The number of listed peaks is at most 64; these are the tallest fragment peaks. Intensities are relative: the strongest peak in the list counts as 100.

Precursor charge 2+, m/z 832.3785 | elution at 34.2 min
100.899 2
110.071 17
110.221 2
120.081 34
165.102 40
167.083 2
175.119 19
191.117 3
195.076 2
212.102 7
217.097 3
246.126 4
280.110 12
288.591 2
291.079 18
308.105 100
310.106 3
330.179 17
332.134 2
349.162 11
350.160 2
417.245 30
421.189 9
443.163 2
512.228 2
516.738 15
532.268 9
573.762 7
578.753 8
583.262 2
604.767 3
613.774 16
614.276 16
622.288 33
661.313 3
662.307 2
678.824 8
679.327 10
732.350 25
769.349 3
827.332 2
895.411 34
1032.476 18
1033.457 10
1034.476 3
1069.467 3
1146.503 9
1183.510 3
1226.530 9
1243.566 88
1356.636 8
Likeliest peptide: FC(+57.02)IPNHYAEDLER (prob. 99%)
PTMs: carbamidomethylation on C2
Bonds covered: 10 of 12
Source protein: Hypoxanthine-guanine phosphoribosyltransferase (HPRT1, P00492)
Species: Homo sapiens
Order not shown by the fragments: F1-C2, L11-E12
Labelled peaks:
100.899 2 ?
110.071 17 Imm-H
110.221 2 ?
120.081 34 Imm-F
165.102 40 ?
167.083 2 ?
175.119 19 y1
191.117 3 ?
195.076 2 ?
212.102 7 internal PN
217.097 3 ?
246.126 4 ?
280.110 12 a2
288.591 2 ?
291.079 18 ?
308.105 100 b2
310.106 3 ?
330.179 17 ?
332.134 2 ?
349.162 11 internal PNH
350.160 2 ?
417.245 30 y3
421.189 9 b3
443.163 2 ?
512.228 2 ?
516.738 15 y8^2+
532.268 9 y4
573.762 7 y9^2+
578.753 8 ?
583.262 2 internal PNHYA
604.767 3 ?
613.774 16 y10-NH3^2+
614.276 16 b5-H2O
622.288 33 y10^2+
661.313 3 y5
662.307 2 ?
678.824 8 y11^2+
679.327 10 y11^2+ 13C
732.350 25 y6
769.349 3 b6
827.332 2 ?
895.411 34 y7
1032.476 18 y8
1033.457 10 ?
1034.476 3 ?
1069.467 3 ?
1146.503 9 y9
1183.510 3 ?
1226.530 9 y10-NH3
1243.566 88 y10
1356.636 8 y11

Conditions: Species sampled: Homo sapiens. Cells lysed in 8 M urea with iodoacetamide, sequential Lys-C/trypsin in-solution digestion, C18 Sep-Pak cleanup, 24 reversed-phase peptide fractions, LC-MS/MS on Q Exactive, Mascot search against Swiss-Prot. The fragmentation method was HCD.